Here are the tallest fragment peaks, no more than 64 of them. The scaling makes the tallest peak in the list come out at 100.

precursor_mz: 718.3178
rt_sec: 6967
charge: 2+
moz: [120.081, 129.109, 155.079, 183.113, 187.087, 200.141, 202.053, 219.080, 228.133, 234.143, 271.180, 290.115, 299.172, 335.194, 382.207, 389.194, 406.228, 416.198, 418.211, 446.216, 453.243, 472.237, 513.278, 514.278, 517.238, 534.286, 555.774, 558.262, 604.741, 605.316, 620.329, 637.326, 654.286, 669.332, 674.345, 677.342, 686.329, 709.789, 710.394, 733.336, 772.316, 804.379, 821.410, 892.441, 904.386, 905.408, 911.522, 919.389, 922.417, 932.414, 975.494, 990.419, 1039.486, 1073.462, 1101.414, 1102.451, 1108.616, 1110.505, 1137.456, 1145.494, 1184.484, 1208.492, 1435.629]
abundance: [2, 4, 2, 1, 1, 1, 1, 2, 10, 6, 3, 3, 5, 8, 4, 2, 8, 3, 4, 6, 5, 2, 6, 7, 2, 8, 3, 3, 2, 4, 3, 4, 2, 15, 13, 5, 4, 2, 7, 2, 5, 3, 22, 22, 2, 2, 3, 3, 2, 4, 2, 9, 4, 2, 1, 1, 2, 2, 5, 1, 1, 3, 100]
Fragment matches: imm(F) = 120.081, a3 = 200.141, int. AM[+15.9949] = 219.080, b3 = 228.133, y2 = 234.143, int. AM[+15.9949]A = 290.115, b4 = 299.172, y3 = 335.194, b5-64 = 382.207, y4 = 406.228, a5 = 418.211, b5 = 446.216, b6-64 = 453.243, b6 = 517.238, y6 = 534.286, y12-98^2 = 555.774, y7 = 605.316, y13^2 = 654.286, precursor-98^2 = 669.332, y8-98 = 674.345, b8-98 = 733.336, y8 = 772.316, b9-98 = 804.379, y9-98 = 821.410, y10-98 = 892.441, y9 = 919.389, b11-98 = 932.414, y10 = 990.419, y11-98 = 1039.486, y11-64 = 1073.462, y12-98 = 1110.505, y11 = 1137.456, b13-18 = 1184.484, y12 = 1208.492, precursor = 1435.629
Leading candidate: AGVAM[+15.9949]AFS[+79.9663]AGAATSK [very strong]
Chemical formula: C57H95N16O23PS; Theoretical neutral mass: 1434.6214 Da; Precursor error: -0.3 ppm; Matched intensity: 78%; Observed mass: 1434.621 Da; Order taken from the database: A1-G2, G10-A11, S14-K15

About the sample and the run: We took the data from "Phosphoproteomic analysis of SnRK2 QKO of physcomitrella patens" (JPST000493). Digestion protease: trypsin. Data were collected on TripleTOF 5600.